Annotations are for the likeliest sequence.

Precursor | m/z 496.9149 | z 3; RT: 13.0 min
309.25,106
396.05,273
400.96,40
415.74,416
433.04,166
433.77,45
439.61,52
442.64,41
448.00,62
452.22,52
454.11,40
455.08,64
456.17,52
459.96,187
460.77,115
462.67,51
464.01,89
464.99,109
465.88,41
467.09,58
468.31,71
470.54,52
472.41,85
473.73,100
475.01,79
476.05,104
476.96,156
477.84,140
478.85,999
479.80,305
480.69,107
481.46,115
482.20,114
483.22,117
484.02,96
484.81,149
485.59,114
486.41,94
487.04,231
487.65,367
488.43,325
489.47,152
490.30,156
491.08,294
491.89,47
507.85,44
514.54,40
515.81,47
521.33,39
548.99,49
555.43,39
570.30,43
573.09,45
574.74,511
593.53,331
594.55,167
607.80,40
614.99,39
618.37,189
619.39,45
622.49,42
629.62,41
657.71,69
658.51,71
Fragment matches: b(10)(2+) = 478.85, prec-H2O(3+) = 491.08, y(12)(2+) = 593.53, b(6) = 618.37, b(6) iso1 = 619.39
First choice: SSQLDSGAPLSPSSR - 45%
Measured neutral mass: 1487.723 Da

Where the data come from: Species in the dataset: Homo sapiens and Mus musculus. Experimental condition: treatment: ITGAV immunoprecipitation; extract: anti-ITGAV pull-down with streptavidin magnetic beads. Proteins were proteolysed with trypsin. Data were collected with CID fragmentation on Orbitrap Fusion Lumos. Fragment tolerance: 0.5 m/z.